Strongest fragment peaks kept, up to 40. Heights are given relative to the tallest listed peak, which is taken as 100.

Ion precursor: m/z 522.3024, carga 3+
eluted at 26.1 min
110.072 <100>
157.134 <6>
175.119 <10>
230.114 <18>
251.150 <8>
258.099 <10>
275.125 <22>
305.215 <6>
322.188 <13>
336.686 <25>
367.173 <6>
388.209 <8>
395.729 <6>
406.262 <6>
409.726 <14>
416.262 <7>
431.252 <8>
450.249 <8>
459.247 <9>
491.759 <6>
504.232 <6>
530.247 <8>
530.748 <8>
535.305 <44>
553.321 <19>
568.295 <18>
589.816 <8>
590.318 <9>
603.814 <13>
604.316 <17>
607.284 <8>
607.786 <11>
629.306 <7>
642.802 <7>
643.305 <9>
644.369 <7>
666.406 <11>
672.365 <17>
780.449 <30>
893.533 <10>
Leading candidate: [TMTpro]-TEHINIHQLR
Estimated probability: 99%
Not ruled out: none close
PTMs: a TMTpro tag on the N-terminus; Formula: C62[13C]7H114N20[15N]2O19; Theoretical neutral mass: 1563.8806 Da; Matched intensity: 55%; Backbone bonds with an ion: 8 of 9; Measured neutral mass: 1563.885 Da; Stretches of unproven order: Q8-L9
Assigned peaks:
110.072 <100> (imm H)
157.134 <6> (?)
175.119 <10> (y1)
230.114 <18> (?)
251.150 <8> (int(HI))
258.099 <10> (?)
275.125 <22> (?)
305.215 <6> (intact tag)
322.188 <13> (?)
336.686 <25> (b3++)
367.173 <6> (?)
388.209 <8> (?)
395.729 <6> (?)
406.262 <6> (b1)
409.726 <14> (?)
416.262 <7> (y3)
431.252 <8> (?)
450.249 <8> (b5++)
459.247 <9> (?)
491.759 <6> (?)
504.232 <6> (?)
530.247 <8> (?)
530.748 <8> (?)
535.305 <44> (b2)
553.321 <19> (y4)
568.295 <18> (?)
589.816 <8> (?)
590.318 <9> (?)
603.814 <13> (?)
604.316 <17> (?)
607.284 <8> (?)
607.786 <11> (?)
629.306 <7> (?)
642.802 <7> (?)
643.305 <9> (?)
644.369 <7> (a3)
666.406 <11> (y5)
672.365 <17> (b3)
780.449 <30> (y6)
893.533 <10> (y7)

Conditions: The sample comes from Homo sapiens. Sample details: material: cells; health: childhood B cell precursor acute lymphoblastic leukemia; extract: soluble protein after heat treatment; fraction: 55. Enzymatic digestion was performed using trypsin. Instrument: Q Exactive HF (fragmentation by HCD).